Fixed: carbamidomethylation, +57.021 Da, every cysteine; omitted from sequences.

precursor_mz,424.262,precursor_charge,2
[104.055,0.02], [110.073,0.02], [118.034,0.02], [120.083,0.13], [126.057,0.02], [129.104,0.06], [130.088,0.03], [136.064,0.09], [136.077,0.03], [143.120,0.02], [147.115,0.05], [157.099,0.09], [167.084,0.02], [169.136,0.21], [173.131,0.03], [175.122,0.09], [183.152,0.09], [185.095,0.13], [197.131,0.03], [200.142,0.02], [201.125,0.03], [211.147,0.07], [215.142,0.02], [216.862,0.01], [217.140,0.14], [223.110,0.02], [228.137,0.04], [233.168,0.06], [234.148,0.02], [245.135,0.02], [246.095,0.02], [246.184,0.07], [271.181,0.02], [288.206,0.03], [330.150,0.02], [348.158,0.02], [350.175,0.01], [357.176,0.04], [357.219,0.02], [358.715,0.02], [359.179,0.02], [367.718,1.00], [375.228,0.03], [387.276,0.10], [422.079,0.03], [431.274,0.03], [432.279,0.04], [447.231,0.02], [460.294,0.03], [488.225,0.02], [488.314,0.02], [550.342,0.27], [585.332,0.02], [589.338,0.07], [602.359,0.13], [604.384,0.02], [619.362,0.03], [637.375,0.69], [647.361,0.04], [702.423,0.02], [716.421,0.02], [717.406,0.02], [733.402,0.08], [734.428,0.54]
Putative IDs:
  IPSYVLR (prob. 99%)
Molecular formula: C40H66N10O10
Intensity explained: 65%
Cleavages seen: 6 of 6
Source protein: Uncharacterized protein (RAK27_06095, A0AAW9JRJ8)
Species: Carnobacterium maltaromaticum
Stretches of unproven order: none
Fragment ions:
  367.718 y6(2+)
  637.375 y5
  734.428 y6
  550.342 y4
  185.095 int(PS)
  387.276 y3
  157.099 int(PS-28)
  175.122 y1
  183.152 a2
  211.147 b2
  288.206 y2
  136.077 immonium Y
  619.362 y5-18
  348.158 int(PSY)
  358.715 y6-18(2+)
  447.231 int(PSYV)
  716.421 y6-18
  271.181 y2-17
  167.084 int(PS-18)
  717.406 y6-17
  330.150 int(PSY-18)
  350.175 int(SYV)
Likely also present: LMNIEVK (2+, m/z 423.75): y1 147.115, b2 245.135, y2 246.184, b3 359.179, y3 375.228, y4 488.314, y5 602.359, y6 733.402

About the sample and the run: The sample: material: bacterial cells; medium: meat simulation medium; time: exponential growth phase. Enzymatic digestion was performed using trypsin. The peptide ions were fragmented by HCD; the mass spectrometer was Q Exactive HF-X.